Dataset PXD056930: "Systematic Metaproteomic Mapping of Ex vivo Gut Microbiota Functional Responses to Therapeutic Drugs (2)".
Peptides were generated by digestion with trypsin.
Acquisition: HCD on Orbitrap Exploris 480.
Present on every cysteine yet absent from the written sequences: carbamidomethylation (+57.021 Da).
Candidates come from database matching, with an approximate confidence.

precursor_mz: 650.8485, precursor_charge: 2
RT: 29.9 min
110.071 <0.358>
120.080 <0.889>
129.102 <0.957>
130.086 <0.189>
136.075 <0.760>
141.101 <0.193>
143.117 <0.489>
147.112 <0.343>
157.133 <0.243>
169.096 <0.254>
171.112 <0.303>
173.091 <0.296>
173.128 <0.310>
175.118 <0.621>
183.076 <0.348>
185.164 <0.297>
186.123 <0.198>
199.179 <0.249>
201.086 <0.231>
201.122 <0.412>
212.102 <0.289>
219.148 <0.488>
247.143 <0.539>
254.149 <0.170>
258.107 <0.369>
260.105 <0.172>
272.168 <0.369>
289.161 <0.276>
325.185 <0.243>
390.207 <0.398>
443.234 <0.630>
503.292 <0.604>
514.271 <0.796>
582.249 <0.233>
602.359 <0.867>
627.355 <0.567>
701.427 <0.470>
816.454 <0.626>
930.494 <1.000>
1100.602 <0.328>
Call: EAGLNDVVLTGGR
Chance of being right: 99%
Modified residues: none
Formula: C54H93N17O20
Precursor error: +3.2 ppm
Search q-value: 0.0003
Neutral mass: 1299.682 Da
Residues the ladder does not order: E1-A2
Labelled peaks:
110.071 <0.358> <unassigned>
120.080 <0.889> <unassigned>
129.102 <0.957> <unassigned>
130.086 <0.189> <unassigned>
136.075 <0.760> <unassigned>
141.101 <0.193> <unassigned>
143.117 <0.489> <unassigned>
147.112 <0.343> <unassigned>
157.133 <0.243> <unassigned>
169.096 <0.254> <unassigned>
171.112 <0.303> <unassigned>
173.091 <0.296> <a2>
173.128 <0.310> <unassigned>
175.118 <0.621> <y1>
183.076 <0.348> <b2-H2O>
185.164 <0.297> <unassigned>
186.123 <0.198> <unassigned>
199.179 <0.249> <unassigned>
201.086 <0.231> <b2>
201.122 <0.412> <unassigned>
212.102 <0.289> <unassigned>
219.148 <0.488> <unassigned>
247.143 <0.539> <unassigned>
254.149 <0.170> <unassigned>
258.107 <0.369> <b3>
260.105 <0.172> <unassigned>
272.168 <0.369> <unassigned>
289.161 <0.276> <y3>
325.185 <0.243> <unassigned>
390.207 <0.398> <y4>
443.234 <0.630> <unassigned>
503.292 <0.604> <y5>
514.271 <0.796> <unassigned>
582.249 <0.233> <b6-H2O>
602.359 <0.867> <y6>
627.355 <0.567> <unassigned>
701.427 <0.470> <y7>
816.454 <0.626> <y8>
930.494 <1.000> <y9>
1100.602 <0.328> <y11>